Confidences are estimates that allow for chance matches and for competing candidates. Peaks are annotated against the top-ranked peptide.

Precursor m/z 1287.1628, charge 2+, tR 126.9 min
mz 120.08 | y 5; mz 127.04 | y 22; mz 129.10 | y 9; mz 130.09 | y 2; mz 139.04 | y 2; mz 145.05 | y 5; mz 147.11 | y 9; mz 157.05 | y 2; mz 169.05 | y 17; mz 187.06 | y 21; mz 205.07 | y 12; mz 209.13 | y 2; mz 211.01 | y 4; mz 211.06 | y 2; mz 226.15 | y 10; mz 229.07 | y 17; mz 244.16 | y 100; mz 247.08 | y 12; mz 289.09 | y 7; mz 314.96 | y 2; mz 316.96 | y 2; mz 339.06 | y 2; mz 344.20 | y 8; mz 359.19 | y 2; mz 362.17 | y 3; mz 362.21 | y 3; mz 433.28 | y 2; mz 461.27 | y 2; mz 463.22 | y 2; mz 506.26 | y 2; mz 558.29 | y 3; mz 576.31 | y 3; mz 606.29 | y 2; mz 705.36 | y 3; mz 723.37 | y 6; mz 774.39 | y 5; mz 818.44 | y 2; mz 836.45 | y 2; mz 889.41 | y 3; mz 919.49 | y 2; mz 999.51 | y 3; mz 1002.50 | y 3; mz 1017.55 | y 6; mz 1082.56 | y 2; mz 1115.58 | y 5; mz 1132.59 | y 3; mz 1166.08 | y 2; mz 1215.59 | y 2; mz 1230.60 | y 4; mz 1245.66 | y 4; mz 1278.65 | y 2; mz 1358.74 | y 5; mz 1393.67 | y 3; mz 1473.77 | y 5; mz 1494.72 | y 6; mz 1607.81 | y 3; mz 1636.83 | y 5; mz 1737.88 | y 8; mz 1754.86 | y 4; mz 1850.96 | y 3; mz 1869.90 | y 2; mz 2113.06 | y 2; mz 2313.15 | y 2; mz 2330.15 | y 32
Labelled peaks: {"y1 +K": 147.11, "y2 +P": 244.16, "y3 +D": 359.19, "y4 +F": 506.26, "y8": 1017.55, "y10 +LD": 1245.66, "y11 +I": 1358.74, "y12 +D": 1473.77, "y13 +Y": 1636.83, "y14 +T": 1737.88, "y15 +L": 1850.96, "y16^2+ +F": 999.51, "y17 +D": 2113.06, "b3 +LTF": 362.21, "b4 +V": 461.27, "b5 +D": 576.31, "b6 +F": 723.37, "b7 +L": 836.45, "b10 +TYD": 1215.59, "b19": 2330.15, "y1-H2O": 129.10, "y1-NH3": 130.09, "y2-H2O": 226.15, "b3-H2O": 344.20, "b5-H2O": 558.29, "b6-H2O": 705.36, "b7-H2O": 818.44, "b8-H2O": 919.49, "b9-H2O": 1082.56, "b19-NH3": 2313.15, "a4": 433.28, "parent-NH3^2+": 1278.65, "internal FVD": 362.17, "internal TFVD": 463.22, "imm. F": 120.08}
Candidates:
#1 LTFVDFLTYDILDQNRIFDPK - almost certain, 99%
Chemical formula: C121H181N27O35 | Theoretical neutral mass: 2572.3213 Da | Precursor mass error: -4.0 ppm | Matched intensity: 60% | Protein match: Glutathione S-transferase Mu 3 (GSTM3, P21266)

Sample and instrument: The sample originates from Homo sapiens. Recorded for this sample: strain: HEK293; material: cells; method: affinity purification LC-MS/MS, Q Exactive; treatment: GST control bait. The digestion used trypsin. How were the ions fragmented? By HCD.